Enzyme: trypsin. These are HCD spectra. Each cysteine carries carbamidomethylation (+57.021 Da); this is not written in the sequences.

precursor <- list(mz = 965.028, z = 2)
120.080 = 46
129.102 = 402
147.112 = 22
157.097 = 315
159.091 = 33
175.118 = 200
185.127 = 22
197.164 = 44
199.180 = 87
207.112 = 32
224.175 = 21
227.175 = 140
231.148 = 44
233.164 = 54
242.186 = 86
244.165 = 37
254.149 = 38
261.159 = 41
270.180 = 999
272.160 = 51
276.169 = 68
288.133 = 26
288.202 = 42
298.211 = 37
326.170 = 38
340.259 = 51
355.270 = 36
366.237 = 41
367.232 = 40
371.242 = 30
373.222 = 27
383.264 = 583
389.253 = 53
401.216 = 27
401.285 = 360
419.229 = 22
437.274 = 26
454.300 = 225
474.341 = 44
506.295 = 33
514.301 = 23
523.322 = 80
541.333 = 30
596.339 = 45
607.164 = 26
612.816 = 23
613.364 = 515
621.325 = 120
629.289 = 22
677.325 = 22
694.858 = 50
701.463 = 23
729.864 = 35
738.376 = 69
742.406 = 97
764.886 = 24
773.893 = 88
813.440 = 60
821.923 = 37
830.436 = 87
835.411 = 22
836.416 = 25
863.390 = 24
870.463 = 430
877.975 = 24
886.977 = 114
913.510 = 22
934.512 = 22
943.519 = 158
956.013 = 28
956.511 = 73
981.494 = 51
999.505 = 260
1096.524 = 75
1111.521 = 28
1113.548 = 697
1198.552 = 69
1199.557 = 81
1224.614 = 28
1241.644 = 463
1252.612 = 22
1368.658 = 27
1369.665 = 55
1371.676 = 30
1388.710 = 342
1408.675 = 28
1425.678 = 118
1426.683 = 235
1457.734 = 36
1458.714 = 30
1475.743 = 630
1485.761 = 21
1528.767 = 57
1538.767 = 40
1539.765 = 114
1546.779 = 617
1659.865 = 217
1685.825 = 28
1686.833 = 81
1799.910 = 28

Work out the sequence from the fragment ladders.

The precursor m/z of 965.028 at charge 2+ translates to a neutral mass of 1928.041 Da.

With water plus a proton (19.018) as the starting point, the y ladder from the C-terminus reads:
y1 175.118: +156.100 = R
y2 288.202: +113.084 = L/I
y3 401.285: +113.083 = L/I
y5 613.364: +212.079 = perhaps D + P (order unknown)
y6 742.406: +129.042 = E
y7 813.440: +71.034 = A
y8 870.463: +57.023 = G
y9 999.505: +129.042 = E
y10 1113.548: +114.043 = N
y11 1241.644: +128.096 = K
y12 1388.710: +147.066 = F
y13 1475.743: +87.033 = S
y14 1546.779: +71.036 = A
y15 1659.865: +113.086 = L/I
Mass difference, last y ion to MH+: 269.18 = perhaps L/I + R (order unknown)

b ions, from the N-terminus, starting at a proton (1.007):
b 157.097: +156.090 = perhaps R, or G + V (order unknown)
b 270.180: +113.083 = L/I
b 383.264: +113.084 = L/I
b 454.300: +71.036 = A
b 541.333: +87.033 = S
b 1528.767: +987.434 = an unread stretch
Last b -> MH+ - H2O (whole peptide): 382.27 = an unread stretch

Together the steps give [gap 156.090]LLASFKNEGAE[gap 212.079]LLR, with each open stretch written as its mass. Leu and Ile weigh the same, so both are written L.

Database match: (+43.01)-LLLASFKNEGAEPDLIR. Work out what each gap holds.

The gap of 156.090 is (+43.01)-L, calculated 156.090.
The gap of 212.079 is PD, calculated 212.080.
Whole peptide: calculated 1928.037 Da, measured 1928.041.

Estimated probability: 0.99
Interpreted peaks:
immonium F	120.080
a1	129.102
b1	157.097
y1	175.118
LA internal	185.127
LL-CO internal	199.180
LL internal	227.175
a2	242.186
LAS-H2O internal	254.149
b2	270.180
LAS internal	272.160
FK internal	276.169
y2	288.202
LLA internal	298.211
PDL internal	326.170
a3	355.270
b3	383.264
y3	401.285
LASF internal	419.229
b4	454.300
b5-H2O	523.322
b5	541.333
y5-NH3	596.339
y11-NH3++	612.816
y5	613.364
y11++	621.325
y12++	694.858
y13-NH3++	729.864
y13++	738.376
y6	742.406
b14++	764.886
y14++	773.893
y7	813.440
y15-NH3++	821.923
y15++	830.436
y8	870.463
y16++	886.977
b8-NH3	913.510
p-H2O++	956.013
p-NH3++	956.511
y9-H2O	981.494
y9	999.505
y10-NH3	1096.524
y10	1113.548
y11-NH3	1224.614
y11	1241.644
y12-NH3	1371.676
y12	1388.710
y13-H2O	1457.734
y13-NH3	1458.714
y13	1475.743
b14	1528.767
y14	1546.779
y15	1659.865